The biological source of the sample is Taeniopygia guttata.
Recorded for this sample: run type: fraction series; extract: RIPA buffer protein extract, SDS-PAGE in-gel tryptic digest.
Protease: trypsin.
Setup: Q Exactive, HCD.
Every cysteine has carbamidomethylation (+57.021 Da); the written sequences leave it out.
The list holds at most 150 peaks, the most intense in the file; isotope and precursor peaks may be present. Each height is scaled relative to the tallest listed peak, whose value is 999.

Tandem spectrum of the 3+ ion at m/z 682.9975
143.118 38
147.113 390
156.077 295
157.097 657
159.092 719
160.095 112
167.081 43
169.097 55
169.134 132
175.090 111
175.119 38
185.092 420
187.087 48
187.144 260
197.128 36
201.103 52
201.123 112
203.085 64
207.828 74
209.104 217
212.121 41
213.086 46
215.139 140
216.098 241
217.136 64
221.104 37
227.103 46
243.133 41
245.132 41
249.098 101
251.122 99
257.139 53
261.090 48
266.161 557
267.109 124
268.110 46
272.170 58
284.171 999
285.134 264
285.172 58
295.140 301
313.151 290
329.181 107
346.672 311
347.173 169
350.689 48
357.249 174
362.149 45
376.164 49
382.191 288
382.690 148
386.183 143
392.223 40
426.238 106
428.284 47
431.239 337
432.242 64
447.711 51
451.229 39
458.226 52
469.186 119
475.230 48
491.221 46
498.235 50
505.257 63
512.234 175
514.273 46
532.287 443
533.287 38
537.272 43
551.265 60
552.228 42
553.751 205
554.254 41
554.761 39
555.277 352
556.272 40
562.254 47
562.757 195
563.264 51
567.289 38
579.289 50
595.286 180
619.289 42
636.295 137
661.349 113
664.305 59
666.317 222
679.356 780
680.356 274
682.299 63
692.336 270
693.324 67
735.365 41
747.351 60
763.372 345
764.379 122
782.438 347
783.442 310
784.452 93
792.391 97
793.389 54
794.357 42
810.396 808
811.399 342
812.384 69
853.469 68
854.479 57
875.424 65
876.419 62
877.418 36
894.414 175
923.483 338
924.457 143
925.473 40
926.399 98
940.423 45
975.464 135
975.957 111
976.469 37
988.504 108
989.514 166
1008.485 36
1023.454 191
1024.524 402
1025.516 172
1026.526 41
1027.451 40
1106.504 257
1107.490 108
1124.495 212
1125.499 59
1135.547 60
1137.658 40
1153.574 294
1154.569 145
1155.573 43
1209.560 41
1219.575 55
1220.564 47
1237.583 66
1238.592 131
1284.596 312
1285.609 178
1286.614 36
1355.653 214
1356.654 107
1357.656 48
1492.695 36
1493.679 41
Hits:
1) PSQLEHAMETLMFTFHK, probability 99%
Elemental formula: C92H139N23O26S2 | Cleavages seen: 16 of 16 | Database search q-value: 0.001 | Order not fixed by the main ion series: none
Fragment annotation: 147.113 = y1+ | 157.097 = a2+ | 167.081 = b2-H2O+ | 175.090 = internal AM-CO | 185.092 = b2+ | 187.144 = internal TL-CO | 197.128 = internal TL-H2O | 203.085 = internal AM | 209.104 = internal HA | 215.139 = internal TL | 216.098 = internal SQ | 217.136 = internal LM-CO | 243.133 = internal LE | 245.132 = internal LM | 249.098 = internal EH-H2O | 257.139 = internal FH-CO | 261.090 = internal ME | 266.161 = y2-H2O+ | 267.109 = internal EH | 268.110 = internal EH iso1 | 284.171 = y2+ | 285.134 = internal FH | 285.172 = y2+ iso1 | 295.140 = b3-H2O+ | 313.151 = b3+ | 329.181 = internal SQL | 346.672 = b6++ | 347.173 = b6++ iso1 | 382.191 = b7++ | 382.690 = b7++ iso1 | 386.183 = internal TFH | 426.238 = b4+ | 431.239 = y3+ | 432.242 = y3+ iso1 | 447.711 = b8++ | 451.229 = internal LEHA | 458.226 = internal SQLE | 469.186 = internal EHAM | 512.234 = b9++ | 514.273 = y4-H2O+ | 532.287 = y4+ | 533.287 = y4+ iso1 | 537.272 = b5-H2O+ | 553.751 = b10-H2O++ | 554.254 = b10-H2O++ iso1 | 555.277 = b5+ | 562.757 = b10++ | 563.264 = b10++ iso1 | 619.289 = b11++ | 661.349 = y5-H2O+ | 679.356 = y5+ | 680.356 = y5+ iso1 | 692.336 = b6+ | 763.372 = b7+ | 764.379 = b7+ iso1 | 792.391 = y6-H2O+ | 793.389 = y6-H2O+ iso1 | 810.396 = y6+ | 811.399 = y6+ iso1 | 894.414 = b8+ | 923.483 = y7+ | 975.464 = y16++ | 975.957 = y16++ iso1 | 1023.454 = b9+ | 1024.524 = y8+ | 1106.504 = b10-H2O+ | 1107.490 = b10-NH3+ | 1124.495 = b10+ | 1125.499 = b10+ iso1 | 1135.547 = y9-H2O+ | 1153.574 = y9+ | 1154.569 = y9+ iso1 | 1155.573 = y9+ iso2 | 1219.575 = b11-H2O+ | 1237.583 = b11+ | 1284.596 = y10+ | 1285.609 = y10+ iso1 | 1286.614 = y10+ iso2 | 1355.653 = y11+ | 1356.654 = y11+ iso1 | 1357.656 = y11+ iso2 | 1492.695 = y12+